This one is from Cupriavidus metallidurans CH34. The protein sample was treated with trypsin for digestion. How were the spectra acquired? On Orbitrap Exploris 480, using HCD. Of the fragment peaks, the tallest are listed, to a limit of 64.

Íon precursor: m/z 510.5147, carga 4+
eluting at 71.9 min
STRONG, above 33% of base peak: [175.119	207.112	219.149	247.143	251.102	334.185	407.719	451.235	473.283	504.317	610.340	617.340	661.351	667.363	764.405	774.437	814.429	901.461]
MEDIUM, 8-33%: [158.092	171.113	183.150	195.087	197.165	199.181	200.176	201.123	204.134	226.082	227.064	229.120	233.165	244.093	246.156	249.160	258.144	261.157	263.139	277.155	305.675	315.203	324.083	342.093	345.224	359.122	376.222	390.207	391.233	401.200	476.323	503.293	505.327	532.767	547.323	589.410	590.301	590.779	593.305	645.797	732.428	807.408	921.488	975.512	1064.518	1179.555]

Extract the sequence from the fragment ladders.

With a charge of 4+, the precursor at m/z 510.5147 amounts to 2038.030 Da as a neutral molecule.

y ladder as read from the C-terminus, with water plus a proton (19.018) as the base:
y1 175.119: +156.101 = R
y2 246.156: +71.037 = A
y3 345.224: +99.068 = V
y4 473.283: +128.059 = Q
y5 610.340: +137.057 = H
y6 667.363: +57.023 = G
y7 814.429: +147.066 = F
y8 901.461: +87.032 = S
y9 1064.518: +163.057 = Y
y10 1179.555: +115.037 = D
Remainder from the last y ion to MH+: 859.48 = a gap, not read here

The b ladder begins at 1.007 (a proton) and is read from the N-terminus:
b? 391.233: +390.226 = a gap, not read here
b? 504.317: +113.084 = L/I
b? 732.428: +228.111 = a gap, perhaps D + L/I, or E + V, or M + P
b? 975.512: +243.084 = a gap, perhaps D + Q, or E + N, or G + W

From b 732.428, y 1179.555 and the neutral mass: 128.06 = Q

So far the sequence reads <gap 390.226>L<gap 228.111>QDYSFGHQVAR, with masses in place of the unread parts. L is written for L/I.

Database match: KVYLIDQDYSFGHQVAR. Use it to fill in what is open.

390.226 = KVY (calculated 390.227)
228.111 = ID (calculated 228.111)
Peptide mass: 2038.027 Da (calculated).

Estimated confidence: 0.99
Identified fragments: [(158.092, "y1-NH3"), (171.113, "int VA"), (175.119, "y1"), (195.087, "int GH"), (200.176, "a2"), (201.123, "int ID-CO"), (229.120, "int ID"), (244.093, "int DQ"), (246.156, "y2"), (249.160, "int YL-CO"), (251.102, "int YS"), (263.139, "int VY"), (277.155, "int YL"), (305.675, "y5 2+"), (334.185, "y6 2+"), (345.224, "y3"), (359.122, "int DQD"), (376.222, "int VYL"), (391.233, "b3"), (407.719, "y7 2+"), (451.235, "y8 2+"), (473.283, "y4"), (476.323, "a4"), (504.317, "b4"), (532.767, "y9 2+"), (610.340, "y5"), (645.797, "y11-NH3 2+"), (667.363, "y6"), (732.428, "b6"), (814.429, "y7"), (901.461, "y8"), (975.512, "b8"), (1064.518, "y9"), (1179.555, "y10")]
Probable co-eluting peptide: SGIFNLGTGR (2+, m/z 511.27): b3 258.144, y4 390.207, y5 503.293, y6 617.340, y7 764.405